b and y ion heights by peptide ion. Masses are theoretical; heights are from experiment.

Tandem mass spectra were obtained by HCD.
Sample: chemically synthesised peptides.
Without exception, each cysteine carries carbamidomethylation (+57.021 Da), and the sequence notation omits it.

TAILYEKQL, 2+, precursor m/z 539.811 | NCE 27
132.102|39% = y1; 173.092|41% = b2
286.176|33% = b3; 388.255|18% = y3
474.263|27% = b8^2+; 517.298|50% = y4
680.361|100% = y5; 793.445|81% = y6
906.529|31% = y7; 947.520|16% = b8

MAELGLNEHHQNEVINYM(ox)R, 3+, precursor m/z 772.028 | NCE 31
175.119|13% = y1; 203.085|97% = b2
322.154|4% = y2; 332.127|100% = b3
356.676|1% = y5^2+; 445.212|3% = b4
485.218|5% = y3; 502.233|5% = b5
599.261|18% = y4; 630.793|2% = b11^2+
660.312|15% = y10^2+; 687.815|3% = b12^2+
712.345|19% = y5; 728.841|22% = y11^2+
752.336|13% = b13^2+; 793.362|10% = y12^2+
801.870|4% = b14^2+; 811.413|9% = y6
850.384|19% = y13^2+; 858.412|2% = b15^2+
906.926|10% = y14^2+; 915.434|2% = b16^2+
935.437|64% = y15^2+; 940.456|6% = y7
991.979|30% = y16^2+; 995.461|3% = b9
1054.499|11% = y8; 1056.500|18% = y17^2+
1092.019|12% = y18^2+; 1182.557|14% = y9
1319.616|15% = y10; 1456.675|2% = y11

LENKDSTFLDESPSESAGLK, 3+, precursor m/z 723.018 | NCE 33
147.113|5% = y1; 243.134|15% = b2
317.218|9% = y3; 357.177|3% = b3
388.255|8% = y4; 394.711|37% = y8^2+
438.227|6% = y9^2+; 468.227|3% = b8^2+
475.287|17% = y5; 485.272|3% = b4
582.283|6% = b10^2+; 600.299|6% = b5
604.330|12% = y6; 646.804|1% = b11^2+
687.331|4% = b6; 691.362|24% = y7
788.415|100% = y8; 875.447|38% = y9
935.447|20% = b8; 1004.490|16% = y10
1048.531|5% = b9; 1119.516|27% = y11
1163.558|7% = b10; 1232.600|5% = y12
1379.669|2% = y13

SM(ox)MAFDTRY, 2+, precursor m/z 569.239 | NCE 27
182.081|2% = y1; 235.075|67% = b2
338.182|2% = y2; 366.115|26% = b3
437.152|12% = b4; 439.230|43% = y3
452.205|1% = y7^2+; 478.702|2% = b8^2+
525.723|4% = y8^2+; 554.257|20% = y4
584.221|2% = b5; 699.248|2% = b6
701.325|48% = y5; 772.362|59% = y6
903.403|100% = y7

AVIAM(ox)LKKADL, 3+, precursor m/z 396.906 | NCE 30
132.102|8% = y1; 171.113|28% = b2
247.129|9% = y2; 284.197|3% = b3
417.741|26% = y7^2+; 446.261|15% = y4
453.260|100% = y8^2+; 509.802|68% = y9^2+
559.336|7% = y10^2+; 574.356|18% = y5
687.440|17% = y6; 834.475|11% = y7
905.512|13% = y8

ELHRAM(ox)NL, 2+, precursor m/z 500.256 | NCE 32
132.102|21% = y1; 243.134|5% = b2
246.145|23% = y2; 304.169|5% = b5^2+
377.687|19% = b6^2+; 379.192|100% = y6^2+
380.193|26% = b3; 434.708|35% = b7^2+
435.734|18% = y7^2+; 464.217|5% = y4
536.294|14% = b4; 607.331|12% = b5
620.318|54% = y5; 754.366|23% = b6
757.377|85% = y6; 868.409|17% = b7

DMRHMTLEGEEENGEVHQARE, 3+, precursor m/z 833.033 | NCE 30
148.060|4% = y1; 304.162|15% = y2
320.662|65% = y5^2+; 336.141|8% = b5^2+
370.196|27% = y6^2+; 375.199|42% = y3
386.665|27% = b6^2+; 403.176|15% = b3
434.717|8% = y7^2+; 443.207|12% = b7^2+
463.228|23% = y8^2+; 503.257|73% = y4
507.728|38% = b8^2+; 520.249|23% = y9^2+
536.239|35% = b9^2+; 540.235|15% = b4
584.771|19% = y10^2+; 600.760|54% = b10^2+
640.316|100% = y5; 649.292|15% = y11^2+
665.282|50% = b11^2+; 671.275|23% = b5
729.803|35% = b12^2+; 739.385|54% = y6
742.324|12% = y13^2+; 772.323|23% = b6
786.825|19% = b13^2+; 806.845|8% = y14^2+
815.335|27% = b14^2+; 863.387|4% = y15^2+
868.427|15% = y7; 879.857|31% = b15^2+
885.407|23% = b7; 925.449|54% = y8
929.391|15% = b16^2+; 979.431|4% = y17^2+
997.920|12% = b17^2+; 1014.450|27% = b8
1039.492|42% = y9; 1047.961|8% = y18^2+
1061.949|12% = b18^2+; 1071.471|12% = b9
1168.534|19% = y10; 1200.514|15% = b10
1297.577|12% = y11; 1329.556|8% = b11

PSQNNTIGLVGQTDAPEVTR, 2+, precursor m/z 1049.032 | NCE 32
175.119|12% = y1; 185.092|3% = b2
276.167|9% = y2; 313.151|11% = b3
375.235|6% = y3; 427.194|15% = b4
504.278|4% = y4; 541.237|14% = b5
601.330|33% = y5; 642.284|14% = b6
672.367|67% = y6; 755.368|5% = b7
787.394|10% = y7; 888.442|17% = y8
925.474|3% = b9; 1016.501|13% = y9
1024.542|6% = b10; 1073.522|79% = y10
1172.591|49% = y11; 1285.675|16% = y12
1342.696|100% = y13; 1425.697|3% = b14
1455.780|29% = y14; 1556.828|18% = y15
1670.871|10% = y16; 1784.914|6% = y17

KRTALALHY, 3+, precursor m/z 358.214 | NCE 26
182.081|56% = y1; 229.148|5% = b4^2+
252.134|9% = y4^2+; 285.690|11% = b5^2+
308.676|10% = y5^2+; 319.140|61% = y2
377.750|14% = b7^2+; 432.224|29% = y3
446.280|35% = b8^2+; 457.288|10% = b4
472.769|27% = y8^2+; 503.261|100% = y4
616.345|30% = y5; 641.409|14% = b6
754.493|24% = b7

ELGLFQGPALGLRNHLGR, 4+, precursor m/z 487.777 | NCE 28
175.119|2% = y1; 232.140|1% = y2
243.134|3% = b2; 300.155|3% = b3
345.224|1% = y3; 345.877|2% = y9^3+
401.907|14% = y11^3+; 413.239|2% = b4
420.914|14% = y12^3+; 433.259|2% = y7^2+
461.770|30% = y8^2+; 463.600|2% = y13^3+
512.623|7% = y14^3+; 518.312|18% = y9^2+
553.831|19% = y10^2+; 560.308|2% = b5
602.357|32% = y11^2+; 630.868|100% = y12^2+
694.897|20% = y13^2+; 768.431|9% = y14^2+

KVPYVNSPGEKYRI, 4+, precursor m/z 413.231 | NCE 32
132.102|4% = y1; 228.171|7% = b2
288.164|2% = y7^3+; 288.203|4% = y2
325.223|11% = b3; 383.216|10% = y6^2+
431.743|100% = y7^2+; 451.266|12% = y3
475.259|32% = y8^2+; 488.287|39% = b4
532.280|27% = y9^2+; 579.361|10% = y4
581.814|5% = y10^2+; 587.355|3% = b5
708.404|5% = y5; 765.425|19% = y6
862.478|24% = y7; 949.510|2% = y8

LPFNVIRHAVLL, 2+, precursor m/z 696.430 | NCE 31
211.144|19% = b2; 245.186|11% = y2
472.255|7% = b4; 489.288|17% = b8^2+
524.806|74% = b9^2+; 552.350|4% = y5
571.324|7% = b5; 574.340|100% = b10^2+
591.361|5% = y10^2+; 630.882|47% = b11^2+
639.888|52% = y11^2+; 708.452|10% = y6
821.536|14% = y7; 840.509|4% = b7
920.604|8% = y8; 977.568|5% = b8
1034.647|22% = y9; 1048.605|5% = b9
1147.673|9% = b10; 1181.715|15% = y10
1260.758|5% = b11

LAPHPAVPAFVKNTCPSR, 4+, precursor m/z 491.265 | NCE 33
175.119|15% = y1; 185.128|35% = b2
288.145|7% = y7^3+; 294.169|12% = b6^2+
359.204|37% = y3; 419.240|17% = b4
426.220|26% = y11^3+; 431.714|34% = y7^2+
481.248|14% = y8^2+; 515.273|3% = y14^3+
519.234|15% = y4; 554.782|31% = y9^2+
560.959|8% = y15^3+; 587.330|22% = b6
590.301|39% = y10^2+; 620.282|28% = y5
638.827|100% = y11^2+; 686.398|40% = b7
688.361|12% = y12^2+; 723.880|2% = y13^2+
734.325|74% = y6; 772.406|50% = y14^2+
854.488|3% = b9; 862.420|51% = y7
961.488|18% = y8; 1108.557|11% = y9
1179.594|6% = y10; 1276.647|31% = y11